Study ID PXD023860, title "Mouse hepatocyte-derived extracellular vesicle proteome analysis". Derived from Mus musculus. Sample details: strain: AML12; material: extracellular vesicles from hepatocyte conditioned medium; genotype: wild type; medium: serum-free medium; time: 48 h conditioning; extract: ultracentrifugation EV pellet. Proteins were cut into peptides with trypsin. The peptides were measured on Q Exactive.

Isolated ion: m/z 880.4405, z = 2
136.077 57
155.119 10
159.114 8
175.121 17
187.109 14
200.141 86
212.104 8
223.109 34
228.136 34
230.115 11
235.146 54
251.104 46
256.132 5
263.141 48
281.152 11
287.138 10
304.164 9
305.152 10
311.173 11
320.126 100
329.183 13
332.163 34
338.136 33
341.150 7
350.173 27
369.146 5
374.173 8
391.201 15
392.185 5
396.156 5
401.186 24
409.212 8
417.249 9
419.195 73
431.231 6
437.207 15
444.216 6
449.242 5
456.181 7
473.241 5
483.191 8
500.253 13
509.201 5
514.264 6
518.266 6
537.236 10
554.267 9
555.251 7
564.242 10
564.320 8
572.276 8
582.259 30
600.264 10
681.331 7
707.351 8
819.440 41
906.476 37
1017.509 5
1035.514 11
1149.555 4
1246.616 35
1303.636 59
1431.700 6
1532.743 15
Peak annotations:
ion	m/z
y1	175.121
y2	304.164
y3	417.249
y4	564.320
y7	819.440
y8	906.476
y9	1035.514
y9^2	518.266
y10	1149.555
y11	1246.616
y12	1303.636
y13	1431.700
y14	1532.743
b2	228.136
b3	329.183
b5	514.264
y2-17	287.138
y9-18	1017.509
b3-18	311.173
b7-18	707.351
a2	200.141
int(PSA)	256.132
int(PNE)	341.150
Proposed peptide: (+57.02)-GITQGPNESPSAFLER
Confidence in the match: leaning, 70%
Lower-ranked matches: anything else [doubtful, 30%]